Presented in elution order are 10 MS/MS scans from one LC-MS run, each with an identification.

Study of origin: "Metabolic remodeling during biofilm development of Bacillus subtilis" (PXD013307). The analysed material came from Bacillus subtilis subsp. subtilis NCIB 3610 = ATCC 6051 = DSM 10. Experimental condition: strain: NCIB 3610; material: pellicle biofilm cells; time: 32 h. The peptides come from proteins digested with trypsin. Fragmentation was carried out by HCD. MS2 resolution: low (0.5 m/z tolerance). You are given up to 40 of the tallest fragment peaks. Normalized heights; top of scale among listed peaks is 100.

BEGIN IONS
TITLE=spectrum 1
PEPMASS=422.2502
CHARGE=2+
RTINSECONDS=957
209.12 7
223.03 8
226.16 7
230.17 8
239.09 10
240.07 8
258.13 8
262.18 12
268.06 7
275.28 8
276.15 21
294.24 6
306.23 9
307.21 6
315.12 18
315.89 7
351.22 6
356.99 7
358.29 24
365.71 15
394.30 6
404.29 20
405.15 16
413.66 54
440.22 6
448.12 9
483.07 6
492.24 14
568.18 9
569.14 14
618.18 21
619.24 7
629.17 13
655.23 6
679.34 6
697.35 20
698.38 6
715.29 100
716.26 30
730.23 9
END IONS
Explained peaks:
b2-17	209.12
b2	226.16
y2-18	258.13
y2	276.15
y7^2	358.29
y4	448.12
b6	568.18
y6	618.18
y6 M+1	619.24
b7-18	679.34
b7	697.35
y7	715.29
y7 M+1	716.26
Hits: {"KPGLTAEK": "98%"}

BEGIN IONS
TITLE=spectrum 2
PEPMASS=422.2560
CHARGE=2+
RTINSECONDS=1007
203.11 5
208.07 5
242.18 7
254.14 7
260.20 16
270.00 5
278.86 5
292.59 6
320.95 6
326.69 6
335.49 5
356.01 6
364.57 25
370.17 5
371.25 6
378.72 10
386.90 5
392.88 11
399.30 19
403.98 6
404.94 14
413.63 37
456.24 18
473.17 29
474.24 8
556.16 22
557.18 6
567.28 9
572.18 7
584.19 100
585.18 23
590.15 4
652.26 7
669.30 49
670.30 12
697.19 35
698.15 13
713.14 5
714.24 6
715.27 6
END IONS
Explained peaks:
y2	260.20
y3-18	370.17
b3	399.30
precursor-18^2	413.63
b4	456.24
b5-17	567.28
b5	584.19
b5 M+1	585.18
b6	697.19
b6 M+1	698.15
Hits: {"RIEGQIK": "98%"}

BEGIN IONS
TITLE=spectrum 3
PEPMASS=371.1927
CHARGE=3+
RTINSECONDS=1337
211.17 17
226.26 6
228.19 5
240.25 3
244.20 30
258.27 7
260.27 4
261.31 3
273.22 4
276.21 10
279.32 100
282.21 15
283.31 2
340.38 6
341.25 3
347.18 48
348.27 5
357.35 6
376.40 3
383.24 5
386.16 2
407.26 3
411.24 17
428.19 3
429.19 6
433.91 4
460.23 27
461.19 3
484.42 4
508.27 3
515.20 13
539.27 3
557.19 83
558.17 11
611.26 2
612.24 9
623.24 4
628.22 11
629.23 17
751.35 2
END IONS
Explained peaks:
b3-18	228.19
y2	260.27
y6^2	376.40
y3	407.26
y7^2	433.91
y8^2	484.42
y4	508.27
y5	623.24
y6	751.35
Hits: {"GSTDKDTFLK": "90%"}

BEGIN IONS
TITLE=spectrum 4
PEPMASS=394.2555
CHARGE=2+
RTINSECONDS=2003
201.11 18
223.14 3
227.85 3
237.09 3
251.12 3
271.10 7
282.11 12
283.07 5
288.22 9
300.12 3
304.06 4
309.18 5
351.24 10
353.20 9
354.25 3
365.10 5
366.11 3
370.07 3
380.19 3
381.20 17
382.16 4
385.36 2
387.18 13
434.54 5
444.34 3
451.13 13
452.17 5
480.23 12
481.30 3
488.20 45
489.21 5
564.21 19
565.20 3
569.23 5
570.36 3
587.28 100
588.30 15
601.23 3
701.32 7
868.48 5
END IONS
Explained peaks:
b2	201.11
y2-17	271.10
b3-18	282.11
y2	288.22
b3	300.12
y6^2	351.24
precursor-18^2	385.36
y3	387.18
y4	488.20
y4 M+1	489.21
y5-18	569.23
y5	587.28
y5 M+1	588.30
Hits: {"SIVTVIR": "99%"}

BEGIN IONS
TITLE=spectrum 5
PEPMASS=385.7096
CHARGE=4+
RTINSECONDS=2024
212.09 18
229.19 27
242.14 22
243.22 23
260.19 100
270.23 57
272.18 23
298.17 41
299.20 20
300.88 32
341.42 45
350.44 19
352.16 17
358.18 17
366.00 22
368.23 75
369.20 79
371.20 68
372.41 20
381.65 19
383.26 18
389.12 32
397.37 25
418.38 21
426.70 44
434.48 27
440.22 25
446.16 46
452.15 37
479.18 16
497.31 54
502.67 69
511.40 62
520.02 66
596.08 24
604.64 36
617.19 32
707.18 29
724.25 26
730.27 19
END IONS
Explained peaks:
y2-18	242.14
y2	260.19
y6^2	366.00
y3	389.12
y7^2	434.48
y11^3	452.15
b8^2	520.02
y5	617.19
y6	730.27
Hits: {"WKQTEHLDLELK": "99%"}

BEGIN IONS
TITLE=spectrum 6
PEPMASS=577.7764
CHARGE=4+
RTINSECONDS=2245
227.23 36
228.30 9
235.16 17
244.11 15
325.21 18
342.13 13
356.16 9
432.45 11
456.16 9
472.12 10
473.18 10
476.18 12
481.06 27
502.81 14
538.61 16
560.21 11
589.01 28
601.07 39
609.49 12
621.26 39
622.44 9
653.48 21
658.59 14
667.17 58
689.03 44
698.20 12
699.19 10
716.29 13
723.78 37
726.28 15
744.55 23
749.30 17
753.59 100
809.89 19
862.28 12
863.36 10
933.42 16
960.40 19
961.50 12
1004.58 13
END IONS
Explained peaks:
b3	342.13
b4-17	456.16
y5	476.18
y6	589.01
b5	601.07
y11^2	609.49
y12^2	667.17
b6-18	698.20
b6	716.29
y13^2 or b12^2	723.78
y7	726.28
y9 or b16^2	960.40
Hits: {"QVNMQDFLDQEPHHLSGGQK": "99%"}

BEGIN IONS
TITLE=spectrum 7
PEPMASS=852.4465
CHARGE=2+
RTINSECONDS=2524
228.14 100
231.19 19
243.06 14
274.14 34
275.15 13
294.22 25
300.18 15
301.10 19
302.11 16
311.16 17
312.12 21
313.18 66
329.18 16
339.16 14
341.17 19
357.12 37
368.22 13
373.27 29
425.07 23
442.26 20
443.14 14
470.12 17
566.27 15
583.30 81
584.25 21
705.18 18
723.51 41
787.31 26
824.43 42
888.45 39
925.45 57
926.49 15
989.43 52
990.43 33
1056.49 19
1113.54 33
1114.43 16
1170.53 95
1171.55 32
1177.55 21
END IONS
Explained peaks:
b3	228.14
y2	274.14
a4	313.18
b4	341.17
y3	373.27
a5	442.26
b5	470.12
b7-18 or y5-17	566.27
y5	583.30
b7	584.25
y7	787.31
y8	888.45
y9	989.43
y9 M+1	990.43
y11	1177.55
Hits: {"LGGLEGGMTTGM[Oxidation]PIVVR": "99%"}

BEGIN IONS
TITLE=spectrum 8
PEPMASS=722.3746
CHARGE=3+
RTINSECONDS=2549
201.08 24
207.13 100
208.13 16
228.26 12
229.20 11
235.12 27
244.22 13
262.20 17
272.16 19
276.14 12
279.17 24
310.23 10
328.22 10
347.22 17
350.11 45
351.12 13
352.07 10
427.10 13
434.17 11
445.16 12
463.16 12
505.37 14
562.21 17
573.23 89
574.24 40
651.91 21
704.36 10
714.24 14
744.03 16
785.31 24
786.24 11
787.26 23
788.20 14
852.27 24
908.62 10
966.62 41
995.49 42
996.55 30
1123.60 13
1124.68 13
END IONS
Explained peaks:
a2	207.13
b2	235.12
y3	347.22
b3	350.11
b3 M+1	351.12
b4-18	445.16
b4	463.16
y10^2	562.21
y5	573.23
y5 M+1	574.24
y13^2	744.03
y7	785.31
y7 M+1	786.24
y14^2	787.26
y15^2	852.27
y16^2	908.62
y9	995.49
y9 M+1	996.55
y10	1123.60
Hits: {"AYDLESYTVKPLPDPETVK": "99%"}

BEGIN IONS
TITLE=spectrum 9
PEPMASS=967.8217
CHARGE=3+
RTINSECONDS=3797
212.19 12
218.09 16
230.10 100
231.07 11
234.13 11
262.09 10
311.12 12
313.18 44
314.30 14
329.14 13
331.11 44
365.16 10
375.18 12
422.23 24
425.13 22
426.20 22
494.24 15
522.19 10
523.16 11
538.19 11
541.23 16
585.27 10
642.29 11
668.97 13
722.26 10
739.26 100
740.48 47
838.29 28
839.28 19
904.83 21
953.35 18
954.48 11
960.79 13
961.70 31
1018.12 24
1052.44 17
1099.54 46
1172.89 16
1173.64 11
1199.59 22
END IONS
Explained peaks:
y2	218.09
b2	230.10
b3-18	313.18
b3	331.11
y3	365.16
y4	422.23
b5-17	541.23
y5	585.27
y6	642.29
y12^2	668.97
y7-17	722.26
y7	739.26
y8	838.29
y8 M+1	839.28
y16^2	904.83
y9	953.35
y9 M+1	954.48
y17^2	960.79
precursor-18^3	961.70
y10	1052.44
y19^2	1099.54
y20^2	1172.89
y11	1199.59
Hits: {"TQTLNFYIINDELHFVDVPGYGFAK": "99%"}

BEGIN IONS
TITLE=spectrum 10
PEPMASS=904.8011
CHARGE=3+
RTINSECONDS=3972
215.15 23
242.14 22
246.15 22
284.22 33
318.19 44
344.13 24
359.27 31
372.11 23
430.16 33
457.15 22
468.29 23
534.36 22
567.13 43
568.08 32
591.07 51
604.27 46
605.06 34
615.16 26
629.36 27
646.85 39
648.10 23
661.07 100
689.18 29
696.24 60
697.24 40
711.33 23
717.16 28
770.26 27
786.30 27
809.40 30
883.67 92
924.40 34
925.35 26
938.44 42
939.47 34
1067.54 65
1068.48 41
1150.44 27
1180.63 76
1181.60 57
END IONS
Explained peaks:
y2	246.15
y5^2	284.22
y3	359.27
y4	430.16
y9^2	534.36
y5	567.13
b12^2	604.27
b13^2	661.07
b6	689.18
y6	696.24
b14^2	717.16
y7	809.40
y8	938.44
y9	1067.54
y9 M+1	1068.48
b11	1150.44
y10	1180.63
y10 M+1	1181.60
Hits: {"NRDGFVM[Oxidation]GEGAGIIVLEELEHALAR": "99%"}